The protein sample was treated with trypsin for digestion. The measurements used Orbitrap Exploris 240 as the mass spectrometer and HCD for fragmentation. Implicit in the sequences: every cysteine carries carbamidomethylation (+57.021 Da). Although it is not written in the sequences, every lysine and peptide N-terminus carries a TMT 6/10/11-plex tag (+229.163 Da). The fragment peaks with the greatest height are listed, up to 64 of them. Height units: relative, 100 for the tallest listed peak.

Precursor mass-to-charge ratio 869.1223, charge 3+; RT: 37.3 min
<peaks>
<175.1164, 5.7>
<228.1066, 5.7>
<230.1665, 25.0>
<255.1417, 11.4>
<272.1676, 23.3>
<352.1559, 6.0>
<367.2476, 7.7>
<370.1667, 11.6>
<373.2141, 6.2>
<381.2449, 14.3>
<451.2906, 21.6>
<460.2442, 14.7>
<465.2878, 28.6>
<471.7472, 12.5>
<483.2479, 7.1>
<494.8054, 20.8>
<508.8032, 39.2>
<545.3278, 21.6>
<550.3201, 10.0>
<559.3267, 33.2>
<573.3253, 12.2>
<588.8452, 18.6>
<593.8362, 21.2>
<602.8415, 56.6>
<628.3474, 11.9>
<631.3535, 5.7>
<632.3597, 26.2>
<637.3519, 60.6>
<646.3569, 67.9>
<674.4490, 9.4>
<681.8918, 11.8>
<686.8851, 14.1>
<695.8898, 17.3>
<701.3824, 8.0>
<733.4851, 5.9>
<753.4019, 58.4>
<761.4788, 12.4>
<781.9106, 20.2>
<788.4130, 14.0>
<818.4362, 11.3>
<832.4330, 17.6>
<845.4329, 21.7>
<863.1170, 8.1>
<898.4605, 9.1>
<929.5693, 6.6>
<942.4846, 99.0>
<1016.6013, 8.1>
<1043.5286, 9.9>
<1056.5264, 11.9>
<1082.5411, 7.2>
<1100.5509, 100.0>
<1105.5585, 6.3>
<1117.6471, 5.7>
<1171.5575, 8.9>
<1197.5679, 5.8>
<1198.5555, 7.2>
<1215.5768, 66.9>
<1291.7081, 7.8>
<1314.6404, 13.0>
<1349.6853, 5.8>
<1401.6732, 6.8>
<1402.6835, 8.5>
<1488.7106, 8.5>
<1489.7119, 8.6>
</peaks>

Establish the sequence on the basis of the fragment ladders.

The precursor appears at m/z 869.1223 with charge 3+; its neutral mass is 2604.345 Da.

y ladder (C-terminus first), start = water + proton (19.018):
y1 175.1164: +156.0986 = R
y2 272.1676: +97.0512 = P
y3 373.2141: +101.0465 = T
y4 460.2442: +87.0301 = S
y5 573.3253: +113.0811 = L/I
y6 701.3824: +128.0571 = Q
y7 788.4130: +87.0306 = S
y8 845.4329: +57.0199 = G
y9 942.4846: +97.0517 = P
y10 1043.5286: +101.0440 = T
y11 1100.5509: +57.0223 = G
y12 1215.5768: +115.0259 = perhaps D
y13 1314.6404: +99.0636 = V
y14 1401.6732: +87.0328 = S
y15 1488.7106: +87.0374 = S
Beyond the last y ion, up to the whole peptide (MH+): 1116.64 = an unread stretch

b series, reading in from the N-terminus, initial value a proton (1.007):
b2 674.4490: +673.4417 = a gap that may be K(+229.16) + S, after taking off the terminal +229.16 (this step gives no order)
b3 761.4788: +87.0298 = S
b5 929.5693: +168.0905 = a gap that may be A + P (this step gives no order)
b6 1016.6013: +87.0320 = S
b7 1117.6471: +101.0458 = T
b9 1291.7081: +174.0610 = perhaps S + S

Together the steps give [673.4417]S[168.0905]STSSV[115.0259]GTPGSQLSTPR, with each open stretch written as its mass. I and L are not distinguished.

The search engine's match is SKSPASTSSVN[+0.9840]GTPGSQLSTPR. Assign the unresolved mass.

The gap of 673.4417 is [+229.1629]-SK[+229.1629], calculated 673.453.
The gap of 168.0905 is PA, calculated 168.090.
The gap of 115.0259 is N[+0.9840], calculated 115.027.
The peptide's calculated mass is 2604.376 Da.

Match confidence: high, 99%
Identified fragments:
y1+: 175.1164
y2+: 272.1676
y3+: 373.2141
y4+: 460.2442
y5+: 573.3253
y6+: 701.3824
y7+: 788.4130
y8+: 845.4329
y9+: 942.4846
y9++: 471.7472
y10+: 1043.5286
y11+: 1100.5509
y12+: 1215.5768
y13+: 1314.6404
y14+: 1401.6732
y15+: 1488.7106
b2+: 674.4490
b3+: 761.4788
b3++: 381.2449
b5+: 929.5693
b5++: 465.2878
b6+: 1016.6013
b6++: 508.8032
b7+: 1117.6471
b7++: 559.3267
b8++: 602.8415
b9+: 1291.7081
b9++: 646.3569
b10++: 695.8898
b11++: 753.4019
b12++: 781.9106
b13++: 832.4330
y2-NH3+: 255.1417
y11-H2O+: 1082.5411
y12-H2O+: 1197.5679
y12-NH3+: 1198.5555
b7-H2O++: 550.3201
b8-H2O++: 593.8362
b9-H2O++: 637.3519
b10-H2O++: 686.8851
a3+: 733.4851
precursor-H2O+++: 863.1170
internal PGSQ: 370.1667
internal PGSQL: 483.2479
whole tag: 230.1665
y14+ M+1: 1402.6835
y15+ M+1: 1489.7119